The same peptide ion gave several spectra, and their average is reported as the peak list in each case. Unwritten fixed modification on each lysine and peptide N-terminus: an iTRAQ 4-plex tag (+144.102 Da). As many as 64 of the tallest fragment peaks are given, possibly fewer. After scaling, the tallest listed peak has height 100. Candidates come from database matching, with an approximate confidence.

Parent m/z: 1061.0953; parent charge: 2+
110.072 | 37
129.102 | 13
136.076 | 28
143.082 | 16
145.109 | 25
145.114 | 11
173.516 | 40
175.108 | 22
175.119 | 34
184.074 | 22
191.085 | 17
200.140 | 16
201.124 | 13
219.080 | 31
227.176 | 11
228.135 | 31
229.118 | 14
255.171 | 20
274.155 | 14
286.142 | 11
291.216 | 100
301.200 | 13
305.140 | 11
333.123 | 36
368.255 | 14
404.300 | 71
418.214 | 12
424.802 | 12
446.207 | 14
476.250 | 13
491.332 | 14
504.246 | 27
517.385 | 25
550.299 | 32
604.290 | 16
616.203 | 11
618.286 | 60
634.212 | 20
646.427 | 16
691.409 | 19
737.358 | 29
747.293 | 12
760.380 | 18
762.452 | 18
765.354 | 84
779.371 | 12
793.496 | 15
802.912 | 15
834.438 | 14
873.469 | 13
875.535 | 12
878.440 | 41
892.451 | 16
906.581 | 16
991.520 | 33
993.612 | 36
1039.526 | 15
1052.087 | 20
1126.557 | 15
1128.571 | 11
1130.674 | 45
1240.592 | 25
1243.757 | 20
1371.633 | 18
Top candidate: ETENFIIHSIFELLK
Conf.: 99%
PTMs: only the fixed ones | Matched intensity: 51% | Backbone bonds with an ion: 13 of 14 | Residues whose order the peaks leave open: T2-E3
Fragment ions:
- y1 +K, 291.216
- y2 +L, 404.300
- y3 +L, 517.385
- y4 +E, 646.427
- y5 +F, 793.496
- y6 +I, 906.581
- y7 +S, 993.612
- y8 +H, 1130.674
- y9 +I, 1243.757
- b1 +E, 274.155
- b3 +TE, 504.246
- b4 +N, 618.286
- b5 +F, 765.354
- b6 +I, 878.440
- b7 +I, 991.520
- b12^2, 802.912
- a3, 476.250
- a5, 737.358
- precursor-H2O^2, 1052.087
- int. SI, 201.124
- int. II, 227.176
- Imm-H, 110.072
- intact tag, 145.109

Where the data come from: The biological material was derived from Plasmodium falciparum. Fragmentation was done with HCD.